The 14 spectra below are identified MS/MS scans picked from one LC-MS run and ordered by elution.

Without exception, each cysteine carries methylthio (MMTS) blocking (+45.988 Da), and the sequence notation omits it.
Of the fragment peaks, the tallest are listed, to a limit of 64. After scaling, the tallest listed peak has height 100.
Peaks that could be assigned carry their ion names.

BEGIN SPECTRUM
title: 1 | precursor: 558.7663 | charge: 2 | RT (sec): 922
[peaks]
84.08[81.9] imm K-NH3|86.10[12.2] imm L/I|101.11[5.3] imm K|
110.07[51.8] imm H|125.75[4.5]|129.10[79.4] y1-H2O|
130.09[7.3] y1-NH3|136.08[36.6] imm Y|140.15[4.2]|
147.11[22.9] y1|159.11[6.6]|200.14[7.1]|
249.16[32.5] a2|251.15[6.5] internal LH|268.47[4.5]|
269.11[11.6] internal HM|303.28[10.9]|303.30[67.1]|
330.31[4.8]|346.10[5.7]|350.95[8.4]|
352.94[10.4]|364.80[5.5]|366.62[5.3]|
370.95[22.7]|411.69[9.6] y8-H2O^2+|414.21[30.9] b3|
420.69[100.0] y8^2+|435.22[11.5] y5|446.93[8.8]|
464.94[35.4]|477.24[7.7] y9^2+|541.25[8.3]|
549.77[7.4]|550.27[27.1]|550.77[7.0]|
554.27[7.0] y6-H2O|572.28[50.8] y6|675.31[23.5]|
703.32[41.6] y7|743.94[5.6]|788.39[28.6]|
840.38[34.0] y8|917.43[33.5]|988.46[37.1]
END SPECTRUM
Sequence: YLHMHSGGSK - very strong, 99%
Probably co-isolated: KAELEENQR (2+, m/z 558.79): b2 200.14, y5 675.31, y6 788.39, y7 917.43, y8 988.46

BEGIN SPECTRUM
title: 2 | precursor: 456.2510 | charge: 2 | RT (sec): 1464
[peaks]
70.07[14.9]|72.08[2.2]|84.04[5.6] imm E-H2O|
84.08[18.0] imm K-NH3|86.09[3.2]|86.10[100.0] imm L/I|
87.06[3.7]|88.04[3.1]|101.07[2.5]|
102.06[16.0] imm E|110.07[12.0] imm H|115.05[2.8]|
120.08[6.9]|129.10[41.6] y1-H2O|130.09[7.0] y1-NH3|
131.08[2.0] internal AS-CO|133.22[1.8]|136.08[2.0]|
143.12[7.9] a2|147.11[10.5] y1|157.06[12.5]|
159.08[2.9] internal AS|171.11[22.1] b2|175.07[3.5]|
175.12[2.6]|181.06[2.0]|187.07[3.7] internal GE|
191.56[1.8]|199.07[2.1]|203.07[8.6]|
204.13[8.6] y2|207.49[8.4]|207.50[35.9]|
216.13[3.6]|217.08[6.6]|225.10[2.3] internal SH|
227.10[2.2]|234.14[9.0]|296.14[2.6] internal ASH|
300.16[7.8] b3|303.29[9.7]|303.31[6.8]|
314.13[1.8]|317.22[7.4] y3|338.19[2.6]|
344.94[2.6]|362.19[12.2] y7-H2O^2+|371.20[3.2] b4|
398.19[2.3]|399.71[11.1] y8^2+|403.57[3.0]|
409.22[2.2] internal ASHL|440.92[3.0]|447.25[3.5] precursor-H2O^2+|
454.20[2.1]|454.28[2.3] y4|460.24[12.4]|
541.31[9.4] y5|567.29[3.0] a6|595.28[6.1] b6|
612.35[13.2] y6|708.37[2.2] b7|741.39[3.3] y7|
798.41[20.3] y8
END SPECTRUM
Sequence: LGEASHLGK - very strong, 99%

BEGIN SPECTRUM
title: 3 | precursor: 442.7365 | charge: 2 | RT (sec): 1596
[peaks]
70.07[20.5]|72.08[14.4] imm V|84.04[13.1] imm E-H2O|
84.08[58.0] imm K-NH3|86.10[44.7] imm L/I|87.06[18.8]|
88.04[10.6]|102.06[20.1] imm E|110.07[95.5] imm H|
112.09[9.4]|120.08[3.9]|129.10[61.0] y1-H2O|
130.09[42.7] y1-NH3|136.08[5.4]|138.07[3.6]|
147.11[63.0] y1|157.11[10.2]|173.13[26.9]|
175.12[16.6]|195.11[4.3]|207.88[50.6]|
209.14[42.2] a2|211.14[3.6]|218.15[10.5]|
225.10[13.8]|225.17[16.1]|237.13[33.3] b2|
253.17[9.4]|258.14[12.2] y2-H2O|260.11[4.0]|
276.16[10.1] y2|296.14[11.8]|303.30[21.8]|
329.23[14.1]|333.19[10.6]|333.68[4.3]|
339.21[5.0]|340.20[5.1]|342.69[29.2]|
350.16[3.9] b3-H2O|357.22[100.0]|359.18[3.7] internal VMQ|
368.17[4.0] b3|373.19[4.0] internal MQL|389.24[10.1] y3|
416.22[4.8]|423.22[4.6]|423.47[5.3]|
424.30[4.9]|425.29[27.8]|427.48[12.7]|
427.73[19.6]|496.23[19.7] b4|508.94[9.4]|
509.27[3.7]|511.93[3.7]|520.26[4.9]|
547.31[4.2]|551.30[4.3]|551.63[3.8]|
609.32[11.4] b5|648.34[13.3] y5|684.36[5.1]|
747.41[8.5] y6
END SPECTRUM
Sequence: HVMQLEK - very strong, 99%

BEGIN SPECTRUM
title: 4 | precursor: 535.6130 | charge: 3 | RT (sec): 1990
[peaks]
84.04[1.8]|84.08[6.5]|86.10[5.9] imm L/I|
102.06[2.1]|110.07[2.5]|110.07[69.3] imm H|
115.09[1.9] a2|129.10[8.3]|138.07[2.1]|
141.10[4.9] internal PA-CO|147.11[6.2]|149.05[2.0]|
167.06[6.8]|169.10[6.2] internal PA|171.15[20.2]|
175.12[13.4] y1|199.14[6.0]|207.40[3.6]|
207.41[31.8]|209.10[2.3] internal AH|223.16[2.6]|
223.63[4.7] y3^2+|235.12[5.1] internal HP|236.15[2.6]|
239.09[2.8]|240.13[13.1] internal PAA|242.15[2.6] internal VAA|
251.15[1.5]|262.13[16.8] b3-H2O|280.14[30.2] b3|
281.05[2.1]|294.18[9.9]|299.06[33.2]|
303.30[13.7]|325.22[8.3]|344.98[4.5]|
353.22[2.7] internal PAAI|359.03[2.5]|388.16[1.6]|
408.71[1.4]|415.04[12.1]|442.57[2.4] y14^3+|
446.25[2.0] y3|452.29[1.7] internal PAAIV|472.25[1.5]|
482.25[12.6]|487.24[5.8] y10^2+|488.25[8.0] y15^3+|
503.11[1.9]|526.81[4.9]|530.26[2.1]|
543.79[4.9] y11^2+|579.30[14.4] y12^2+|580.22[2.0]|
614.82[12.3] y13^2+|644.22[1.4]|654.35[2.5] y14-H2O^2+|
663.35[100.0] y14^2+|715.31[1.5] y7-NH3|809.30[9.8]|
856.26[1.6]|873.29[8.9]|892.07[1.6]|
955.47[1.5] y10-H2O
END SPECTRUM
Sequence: AAHPAAIVAAGGGDRDR - strong, 90%

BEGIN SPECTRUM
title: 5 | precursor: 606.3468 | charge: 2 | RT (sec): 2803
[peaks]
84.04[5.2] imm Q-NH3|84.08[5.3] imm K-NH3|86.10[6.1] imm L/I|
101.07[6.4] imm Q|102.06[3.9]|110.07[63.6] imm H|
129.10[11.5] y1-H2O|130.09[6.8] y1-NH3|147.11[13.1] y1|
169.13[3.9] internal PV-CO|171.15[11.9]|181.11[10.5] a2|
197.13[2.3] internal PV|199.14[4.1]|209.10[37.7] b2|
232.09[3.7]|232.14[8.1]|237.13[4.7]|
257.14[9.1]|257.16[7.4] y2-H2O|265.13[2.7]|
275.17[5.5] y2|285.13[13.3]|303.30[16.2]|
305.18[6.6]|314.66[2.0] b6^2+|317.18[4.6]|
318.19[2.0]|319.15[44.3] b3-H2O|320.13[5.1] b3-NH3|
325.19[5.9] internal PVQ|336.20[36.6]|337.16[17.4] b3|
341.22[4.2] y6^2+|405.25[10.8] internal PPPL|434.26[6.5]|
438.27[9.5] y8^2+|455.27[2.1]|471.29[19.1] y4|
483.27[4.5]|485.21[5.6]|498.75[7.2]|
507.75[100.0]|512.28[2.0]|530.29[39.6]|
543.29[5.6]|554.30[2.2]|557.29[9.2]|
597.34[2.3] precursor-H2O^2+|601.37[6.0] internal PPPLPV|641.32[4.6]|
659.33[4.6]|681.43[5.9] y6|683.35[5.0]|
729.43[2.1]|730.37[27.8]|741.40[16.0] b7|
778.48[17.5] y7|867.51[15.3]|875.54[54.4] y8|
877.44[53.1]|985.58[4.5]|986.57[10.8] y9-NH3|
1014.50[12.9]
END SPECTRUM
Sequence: HAQPPPLPVQK - very strong, 99%
Probably co-isolated: VVHFAEPGAGTK (2+, m/z 606.82): b2 199.14, y3 305.18, b3 336.20, b4 483.27, y6 530.29, b5 554.30, y7 659.33, b6 683.35, y8 730.37, y9 877.44, y10 1014.50

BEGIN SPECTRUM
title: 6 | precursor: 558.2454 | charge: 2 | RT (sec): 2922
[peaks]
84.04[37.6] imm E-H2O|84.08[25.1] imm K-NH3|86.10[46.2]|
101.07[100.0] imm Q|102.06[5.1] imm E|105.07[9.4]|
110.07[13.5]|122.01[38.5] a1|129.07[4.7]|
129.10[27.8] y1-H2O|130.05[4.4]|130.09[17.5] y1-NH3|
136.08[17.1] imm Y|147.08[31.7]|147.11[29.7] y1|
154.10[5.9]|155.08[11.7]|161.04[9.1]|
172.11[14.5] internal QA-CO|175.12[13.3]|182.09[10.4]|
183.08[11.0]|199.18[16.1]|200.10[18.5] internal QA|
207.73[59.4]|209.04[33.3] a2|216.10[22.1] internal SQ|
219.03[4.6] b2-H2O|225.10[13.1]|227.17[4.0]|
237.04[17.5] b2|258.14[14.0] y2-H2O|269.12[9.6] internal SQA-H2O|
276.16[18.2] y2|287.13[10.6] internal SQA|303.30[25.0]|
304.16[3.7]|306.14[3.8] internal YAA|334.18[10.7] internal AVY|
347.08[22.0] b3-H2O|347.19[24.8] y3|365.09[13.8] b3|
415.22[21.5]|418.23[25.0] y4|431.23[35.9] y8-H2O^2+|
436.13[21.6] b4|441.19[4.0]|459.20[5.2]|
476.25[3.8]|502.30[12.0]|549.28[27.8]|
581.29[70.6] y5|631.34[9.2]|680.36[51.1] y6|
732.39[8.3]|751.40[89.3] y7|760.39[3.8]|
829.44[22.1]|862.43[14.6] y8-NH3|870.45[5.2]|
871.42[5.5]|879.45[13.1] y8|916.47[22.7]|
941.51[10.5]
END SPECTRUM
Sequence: CSQAVYAAEK - very strong, 99%

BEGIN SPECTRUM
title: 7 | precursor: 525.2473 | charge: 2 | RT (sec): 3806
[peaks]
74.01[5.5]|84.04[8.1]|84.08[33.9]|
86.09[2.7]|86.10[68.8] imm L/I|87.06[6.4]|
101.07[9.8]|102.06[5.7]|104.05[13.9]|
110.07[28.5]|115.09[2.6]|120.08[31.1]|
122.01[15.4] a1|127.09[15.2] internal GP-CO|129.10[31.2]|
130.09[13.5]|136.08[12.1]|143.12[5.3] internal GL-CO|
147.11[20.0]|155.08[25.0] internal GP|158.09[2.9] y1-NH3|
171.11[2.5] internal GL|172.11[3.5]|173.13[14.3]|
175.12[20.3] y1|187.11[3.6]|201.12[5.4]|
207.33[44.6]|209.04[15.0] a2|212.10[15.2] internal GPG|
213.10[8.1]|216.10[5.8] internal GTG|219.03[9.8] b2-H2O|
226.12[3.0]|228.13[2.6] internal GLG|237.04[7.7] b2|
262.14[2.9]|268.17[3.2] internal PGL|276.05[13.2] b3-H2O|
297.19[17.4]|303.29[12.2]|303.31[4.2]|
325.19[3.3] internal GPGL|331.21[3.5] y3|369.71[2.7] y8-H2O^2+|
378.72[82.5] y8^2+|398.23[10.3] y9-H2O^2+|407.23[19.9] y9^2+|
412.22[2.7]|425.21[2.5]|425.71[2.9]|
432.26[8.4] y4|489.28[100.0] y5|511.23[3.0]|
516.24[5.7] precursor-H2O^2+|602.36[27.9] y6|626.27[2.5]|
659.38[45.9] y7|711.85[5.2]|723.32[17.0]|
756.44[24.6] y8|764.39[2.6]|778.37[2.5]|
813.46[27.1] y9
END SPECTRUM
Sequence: CSGPGLGTGVR - very strong, 99%

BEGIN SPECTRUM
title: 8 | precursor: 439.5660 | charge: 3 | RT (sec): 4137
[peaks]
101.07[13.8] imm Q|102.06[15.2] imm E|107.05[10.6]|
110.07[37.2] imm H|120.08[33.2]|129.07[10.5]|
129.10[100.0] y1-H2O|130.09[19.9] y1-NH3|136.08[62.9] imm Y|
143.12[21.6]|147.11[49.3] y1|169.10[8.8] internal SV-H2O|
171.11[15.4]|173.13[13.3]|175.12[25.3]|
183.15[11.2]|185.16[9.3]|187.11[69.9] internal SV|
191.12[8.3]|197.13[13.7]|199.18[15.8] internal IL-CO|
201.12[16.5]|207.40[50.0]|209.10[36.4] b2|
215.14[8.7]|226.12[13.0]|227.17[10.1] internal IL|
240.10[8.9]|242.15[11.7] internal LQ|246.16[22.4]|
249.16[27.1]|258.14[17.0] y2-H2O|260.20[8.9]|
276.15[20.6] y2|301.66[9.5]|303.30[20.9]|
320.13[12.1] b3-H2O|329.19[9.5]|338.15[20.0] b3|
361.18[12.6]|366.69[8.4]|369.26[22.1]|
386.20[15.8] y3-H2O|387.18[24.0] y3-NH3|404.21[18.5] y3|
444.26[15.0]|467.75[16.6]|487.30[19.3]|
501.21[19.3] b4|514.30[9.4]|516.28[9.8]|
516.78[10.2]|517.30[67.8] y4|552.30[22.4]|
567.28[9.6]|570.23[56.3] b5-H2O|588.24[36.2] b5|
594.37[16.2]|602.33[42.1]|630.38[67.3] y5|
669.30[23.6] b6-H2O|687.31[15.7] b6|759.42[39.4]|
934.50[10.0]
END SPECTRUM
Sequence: HAEYSVILQEK - very strong, 99%

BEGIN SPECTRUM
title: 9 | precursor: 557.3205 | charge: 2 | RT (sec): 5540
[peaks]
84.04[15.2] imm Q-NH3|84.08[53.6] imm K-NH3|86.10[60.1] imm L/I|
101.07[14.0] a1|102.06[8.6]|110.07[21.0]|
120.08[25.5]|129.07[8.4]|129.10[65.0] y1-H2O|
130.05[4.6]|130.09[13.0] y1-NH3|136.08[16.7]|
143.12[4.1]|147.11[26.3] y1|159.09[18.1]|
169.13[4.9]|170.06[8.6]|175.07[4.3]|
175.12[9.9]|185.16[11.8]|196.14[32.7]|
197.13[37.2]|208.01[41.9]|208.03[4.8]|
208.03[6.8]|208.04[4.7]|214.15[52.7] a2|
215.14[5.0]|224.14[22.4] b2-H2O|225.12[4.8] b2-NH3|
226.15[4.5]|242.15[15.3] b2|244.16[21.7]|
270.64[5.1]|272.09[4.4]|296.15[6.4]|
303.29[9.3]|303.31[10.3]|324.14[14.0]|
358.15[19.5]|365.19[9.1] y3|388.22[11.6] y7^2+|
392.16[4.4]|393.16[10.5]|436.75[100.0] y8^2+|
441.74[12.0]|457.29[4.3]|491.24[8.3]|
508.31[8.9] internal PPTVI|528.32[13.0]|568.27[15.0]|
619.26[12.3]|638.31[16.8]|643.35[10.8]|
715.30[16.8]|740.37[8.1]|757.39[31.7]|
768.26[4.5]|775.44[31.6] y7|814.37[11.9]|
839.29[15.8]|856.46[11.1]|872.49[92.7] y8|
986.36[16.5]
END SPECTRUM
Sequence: QLPPTVISMK - strong, 90%
Probably co-isolated: HWPFM[Oxidation]VVNDAGRPK (3+, m/z 557.28): y2 244.16, b2 324.14, y4 457.29, y5 528.32, b4 568.27, y6 643.35, b5 715.30, y7 757.39, b6 814.37, y8 856.46

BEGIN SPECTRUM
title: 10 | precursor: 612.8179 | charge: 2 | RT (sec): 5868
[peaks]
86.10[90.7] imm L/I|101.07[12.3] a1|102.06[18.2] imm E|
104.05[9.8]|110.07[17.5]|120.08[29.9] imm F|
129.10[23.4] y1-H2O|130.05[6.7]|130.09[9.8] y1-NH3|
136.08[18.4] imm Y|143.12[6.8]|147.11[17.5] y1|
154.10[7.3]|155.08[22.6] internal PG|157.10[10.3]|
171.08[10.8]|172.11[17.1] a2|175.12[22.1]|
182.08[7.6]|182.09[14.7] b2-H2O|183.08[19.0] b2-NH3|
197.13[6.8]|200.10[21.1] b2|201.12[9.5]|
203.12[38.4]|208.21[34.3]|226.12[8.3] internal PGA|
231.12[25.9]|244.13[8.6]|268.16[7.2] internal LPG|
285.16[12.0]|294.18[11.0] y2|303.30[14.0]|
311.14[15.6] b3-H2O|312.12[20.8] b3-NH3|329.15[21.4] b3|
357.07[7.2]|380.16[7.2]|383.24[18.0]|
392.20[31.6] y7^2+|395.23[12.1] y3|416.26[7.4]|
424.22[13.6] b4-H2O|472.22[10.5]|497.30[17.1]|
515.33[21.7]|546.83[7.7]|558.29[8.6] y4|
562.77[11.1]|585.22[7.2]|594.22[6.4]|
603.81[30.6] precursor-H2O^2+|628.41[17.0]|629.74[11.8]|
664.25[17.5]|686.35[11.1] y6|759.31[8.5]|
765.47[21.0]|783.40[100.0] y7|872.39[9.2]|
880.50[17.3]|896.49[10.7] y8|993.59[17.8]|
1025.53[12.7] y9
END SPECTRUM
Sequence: QAELPGAYTFK - very strong, 99%

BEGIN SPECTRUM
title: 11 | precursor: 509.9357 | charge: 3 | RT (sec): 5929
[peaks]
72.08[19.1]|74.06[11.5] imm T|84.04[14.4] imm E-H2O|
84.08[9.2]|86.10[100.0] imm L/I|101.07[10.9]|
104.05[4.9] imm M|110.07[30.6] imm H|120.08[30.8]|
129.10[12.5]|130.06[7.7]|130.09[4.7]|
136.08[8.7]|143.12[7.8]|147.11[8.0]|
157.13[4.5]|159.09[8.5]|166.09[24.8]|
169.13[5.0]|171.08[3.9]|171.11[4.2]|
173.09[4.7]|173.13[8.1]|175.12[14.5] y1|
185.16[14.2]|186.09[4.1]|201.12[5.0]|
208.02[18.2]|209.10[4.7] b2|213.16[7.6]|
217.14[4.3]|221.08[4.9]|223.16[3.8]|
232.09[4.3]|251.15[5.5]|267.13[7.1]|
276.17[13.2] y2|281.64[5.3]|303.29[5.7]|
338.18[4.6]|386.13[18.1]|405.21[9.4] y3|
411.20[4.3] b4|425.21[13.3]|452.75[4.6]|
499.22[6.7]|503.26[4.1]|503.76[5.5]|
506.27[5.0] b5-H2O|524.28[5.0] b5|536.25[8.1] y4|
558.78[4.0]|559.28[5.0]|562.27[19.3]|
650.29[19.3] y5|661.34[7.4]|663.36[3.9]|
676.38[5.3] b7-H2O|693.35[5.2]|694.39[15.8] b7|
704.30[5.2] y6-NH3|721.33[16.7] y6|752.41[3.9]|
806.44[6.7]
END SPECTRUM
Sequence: AHTTLLGLANMETR - very strong, 99%

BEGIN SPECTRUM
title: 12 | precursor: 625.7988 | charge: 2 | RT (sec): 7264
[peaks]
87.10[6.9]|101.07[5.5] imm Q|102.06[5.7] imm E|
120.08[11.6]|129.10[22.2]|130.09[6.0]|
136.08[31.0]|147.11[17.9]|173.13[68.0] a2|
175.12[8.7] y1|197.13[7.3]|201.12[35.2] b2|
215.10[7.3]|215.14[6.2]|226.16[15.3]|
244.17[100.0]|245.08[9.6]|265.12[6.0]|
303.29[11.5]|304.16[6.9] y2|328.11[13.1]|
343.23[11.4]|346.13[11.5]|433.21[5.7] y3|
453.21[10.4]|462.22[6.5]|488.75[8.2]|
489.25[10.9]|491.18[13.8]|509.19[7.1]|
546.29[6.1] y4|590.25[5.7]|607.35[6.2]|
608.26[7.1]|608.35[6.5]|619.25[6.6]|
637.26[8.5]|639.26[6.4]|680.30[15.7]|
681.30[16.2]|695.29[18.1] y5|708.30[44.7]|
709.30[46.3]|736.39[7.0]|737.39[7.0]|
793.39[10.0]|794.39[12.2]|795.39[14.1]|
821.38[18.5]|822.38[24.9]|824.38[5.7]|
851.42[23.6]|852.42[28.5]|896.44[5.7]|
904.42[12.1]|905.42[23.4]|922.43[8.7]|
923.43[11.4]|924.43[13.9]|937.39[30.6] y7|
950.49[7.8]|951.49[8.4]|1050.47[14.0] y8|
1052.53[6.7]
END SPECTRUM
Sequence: SLLNQCIEER - very strong, 99%

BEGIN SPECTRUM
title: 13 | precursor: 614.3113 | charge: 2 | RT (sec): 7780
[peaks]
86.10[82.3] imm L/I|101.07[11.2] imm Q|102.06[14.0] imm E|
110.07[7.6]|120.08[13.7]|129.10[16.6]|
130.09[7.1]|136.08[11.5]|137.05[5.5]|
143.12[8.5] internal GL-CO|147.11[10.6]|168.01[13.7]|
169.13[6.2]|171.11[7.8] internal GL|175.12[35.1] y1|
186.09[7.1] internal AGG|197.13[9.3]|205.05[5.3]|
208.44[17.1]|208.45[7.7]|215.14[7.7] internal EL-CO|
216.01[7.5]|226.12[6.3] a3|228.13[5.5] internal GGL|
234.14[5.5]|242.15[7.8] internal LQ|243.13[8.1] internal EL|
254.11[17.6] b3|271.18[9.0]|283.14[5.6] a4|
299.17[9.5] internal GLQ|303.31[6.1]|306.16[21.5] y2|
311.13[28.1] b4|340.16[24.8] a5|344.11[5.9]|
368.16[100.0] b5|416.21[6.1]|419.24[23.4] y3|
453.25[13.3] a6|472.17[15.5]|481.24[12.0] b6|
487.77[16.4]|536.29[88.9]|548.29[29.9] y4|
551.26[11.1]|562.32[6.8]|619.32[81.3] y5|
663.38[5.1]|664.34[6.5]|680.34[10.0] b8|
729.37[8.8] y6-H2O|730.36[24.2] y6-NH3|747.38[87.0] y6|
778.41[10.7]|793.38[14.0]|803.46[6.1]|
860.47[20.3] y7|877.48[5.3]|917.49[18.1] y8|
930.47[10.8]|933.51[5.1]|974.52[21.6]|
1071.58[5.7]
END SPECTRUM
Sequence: [Gln->pyro-Glu]-QAAGGLQAELMR - very strong, 99%

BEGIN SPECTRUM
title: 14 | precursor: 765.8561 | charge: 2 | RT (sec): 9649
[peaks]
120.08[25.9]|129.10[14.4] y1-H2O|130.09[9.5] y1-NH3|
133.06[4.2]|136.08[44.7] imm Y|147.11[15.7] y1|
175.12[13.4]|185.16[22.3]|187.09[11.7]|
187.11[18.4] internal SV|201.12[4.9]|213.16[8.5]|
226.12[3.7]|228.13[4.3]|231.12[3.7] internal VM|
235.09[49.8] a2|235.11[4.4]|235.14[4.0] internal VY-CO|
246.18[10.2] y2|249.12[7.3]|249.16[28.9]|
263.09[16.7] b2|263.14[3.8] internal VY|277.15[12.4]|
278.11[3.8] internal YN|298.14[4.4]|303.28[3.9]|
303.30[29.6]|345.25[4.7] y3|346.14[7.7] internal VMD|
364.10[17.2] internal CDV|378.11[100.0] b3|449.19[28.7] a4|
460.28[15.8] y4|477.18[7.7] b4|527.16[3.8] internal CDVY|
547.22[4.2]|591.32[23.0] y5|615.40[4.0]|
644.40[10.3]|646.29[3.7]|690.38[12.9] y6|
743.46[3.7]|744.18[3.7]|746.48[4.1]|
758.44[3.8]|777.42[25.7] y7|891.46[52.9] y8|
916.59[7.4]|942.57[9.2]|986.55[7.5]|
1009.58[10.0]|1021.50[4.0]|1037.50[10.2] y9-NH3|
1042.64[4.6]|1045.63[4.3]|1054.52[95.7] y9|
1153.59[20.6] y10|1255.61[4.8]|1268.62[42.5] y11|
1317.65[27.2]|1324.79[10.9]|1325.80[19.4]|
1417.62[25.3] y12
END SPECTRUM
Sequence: ICDVYNSVMDVVK - very strong, 99%

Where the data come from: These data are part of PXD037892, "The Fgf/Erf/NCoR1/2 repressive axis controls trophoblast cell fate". The material is from Mus musculus. The study asks how Fgf/Erk signalling inhibition in mouse trophoblast stem cells turns the repressor Erf into a partner of the NCoR1/2 co-repressor complex to drive differentiation. Flag-tagged Erf or Tbl1x was pulled down from nuclear extracts of PD0325901-treated cells and interactors were identified by mass spectrometry. These two runs are Tbl1x-3xFlag pull-downs after PD treatment. Anti-FLAG M2 co-immunoprecipitation from nuclear extracts of Tbl1x-3xFlag trophoblast stem cells; on-bead trypsin/LysC digestion; nano RSLC coupled to Orbitrap Fusion Lumos or Q Exactive HF. Conditions of this sample: strain: TSGFP trophoblast stem cell line; material: trophoblast stem cells; genotype: Tbl1x-3xFlag overexpression; treatment: PD0325901; dose: 3 µM; extract: anti-FLAG co-immunoprecipitation of nuclear extract, on-bead digest; method: Q Exactive HF. Proteolytic enzyme: trypsin. The method of fragmentation was HCD.